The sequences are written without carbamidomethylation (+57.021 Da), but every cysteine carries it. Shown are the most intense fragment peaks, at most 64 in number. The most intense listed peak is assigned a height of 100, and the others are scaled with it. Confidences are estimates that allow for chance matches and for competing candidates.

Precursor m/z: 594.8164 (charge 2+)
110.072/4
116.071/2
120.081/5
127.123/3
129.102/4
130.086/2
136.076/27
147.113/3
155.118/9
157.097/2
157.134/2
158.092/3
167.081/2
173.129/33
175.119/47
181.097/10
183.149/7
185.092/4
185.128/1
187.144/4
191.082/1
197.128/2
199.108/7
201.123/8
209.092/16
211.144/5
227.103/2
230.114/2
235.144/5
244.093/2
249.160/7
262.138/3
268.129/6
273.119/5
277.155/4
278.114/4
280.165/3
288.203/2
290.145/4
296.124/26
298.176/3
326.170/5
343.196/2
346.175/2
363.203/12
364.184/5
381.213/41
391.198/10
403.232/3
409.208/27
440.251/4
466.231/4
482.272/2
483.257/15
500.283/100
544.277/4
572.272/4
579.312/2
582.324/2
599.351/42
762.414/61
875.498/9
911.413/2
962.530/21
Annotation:
m/z 500.283: y4
m/z 762.414: y6
m/z 175.119: y1
m/z 599.351: y5
m/z 173.129: int(SL-CO)
m/z 136.076: immonium Y
m/z 409.208: b4-H2O
m/z 296.124: b3-H2O
m/z 962.530: y8
m/z 209.092: b2-H2O
m/z 483.257: y4-NH3
m/z 875.498: y7
m/z 201.123: int(SL)
m/z 249.160: int(LY-CO)
m/z 199.108: a2
m/z 183.149: int(PI-CO)
m/z 364.184: int(SLY)
m/z 211.144: int(PI)
m/z 326.170: int(PID)
m/z 273.119: y2-NH3
m/z 290.145: y2
m/z 185.092: int(PS)
m/z 277.155: int(LY)
m/z 572.272: b5-H2O
m/z 298.176: int(PSL)
m/z 280.165: int(PSL-H2O)
m/z 158.092: y1-NH3
m/z 403.232: y3
m/z 582.324: y5-NH3
m/z 167.081: int(PS-H2O)
m/z 482.272: y4-H2O
m/z 197.128: int(VP)
m/z 227.103: b2
m/z 157.097: int(PS-CO)
m/z 346.175: int(SLY-H2O)
Top hit: EPSLYVPIDR (99%)
Mods: none
Chemical formula: C54H85N13O17
Precursor error: -0.3 ppm
Explained intensity: 77%
Bond coverage: 8 of 9
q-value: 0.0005
Residues whose order the peaks leave open: E1-P2

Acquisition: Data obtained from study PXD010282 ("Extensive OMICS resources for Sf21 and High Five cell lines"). The study's record names Spodoptera frugiperda and Trichoplusia ni. Digest: trypsin. Note that fragments of known charge are reported as if singly charged.